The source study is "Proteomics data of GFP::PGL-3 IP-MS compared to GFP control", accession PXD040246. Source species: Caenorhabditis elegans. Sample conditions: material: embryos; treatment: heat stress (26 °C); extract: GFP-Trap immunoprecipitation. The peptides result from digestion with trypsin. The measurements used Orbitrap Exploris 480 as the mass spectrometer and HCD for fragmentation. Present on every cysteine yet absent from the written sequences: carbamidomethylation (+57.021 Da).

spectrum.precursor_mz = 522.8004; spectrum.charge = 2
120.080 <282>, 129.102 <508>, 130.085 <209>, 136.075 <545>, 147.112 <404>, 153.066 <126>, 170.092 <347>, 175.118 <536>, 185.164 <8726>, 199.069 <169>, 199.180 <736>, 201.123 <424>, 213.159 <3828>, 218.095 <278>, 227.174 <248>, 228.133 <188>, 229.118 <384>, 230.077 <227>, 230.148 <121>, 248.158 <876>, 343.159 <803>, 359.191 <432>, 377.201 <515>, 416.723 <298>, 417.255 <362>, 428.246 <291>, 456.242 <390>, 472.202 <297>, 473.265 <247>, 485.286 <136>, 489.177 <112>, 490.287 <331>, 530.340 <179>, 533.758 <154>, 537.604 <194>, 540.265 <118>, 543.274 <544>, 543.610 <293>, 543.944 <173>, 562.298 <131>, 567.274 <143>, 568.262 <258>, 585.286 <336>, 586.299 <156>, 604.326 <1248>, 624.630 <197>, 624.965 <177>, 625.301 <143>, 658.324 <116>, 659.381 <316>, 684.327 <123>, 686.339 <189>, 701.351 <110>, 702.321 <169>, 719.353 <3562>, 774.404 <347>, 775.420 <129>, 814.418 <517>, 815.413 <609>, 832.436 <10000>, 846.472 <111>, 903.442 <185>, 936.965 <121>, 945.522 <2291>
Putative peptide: VLLDNLETK
Confidence: 99%
Also possible: -
Mods: none; Molecular formula: C46H81N11O16; Calculated monoisotopic mass: 1043.5863 Da; Mass error: -0.0 ppm; Intensity explained: 83%; Cleavages seen: 8 of 8; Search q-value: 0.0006; Source protein: Ubiquitin carboxyl-terminal hydrolase 7 (math-33, Q7JKC3); Location: 281-289; Organism: Caenorhabditis elegans
Fragment ions: {"y1": 147.112, "y2": 248.158, "y3": 377.201, "y4": 490.287, "y5": 604.326, "y6": 719.353, "y7": 832.436, "y7 2+": 416.723, "y8": 945.522, "y8 2+": 473.265, "b2": 213.159, "y1-H2O": 129.102, "y1-NH3": 130.085, "y2-H2O": 230.148, "y3-H2O": 359.191, "y6-H2O": 701.351, "y6-NH3": 702.321, "y7-H2O": 814.418, "y7-NH3": 815.413, "a2": 185.164, "internal LL-CO": 199.180, "internal LD-CO": 201.123, "internal LL": 227.174, "internal NL": 228.133, "internal LD": 229.118, "internal DN": 230.077, "internal LDN": 343.159, "internal LLDN": 456.242, "internal DNLE": 472.202}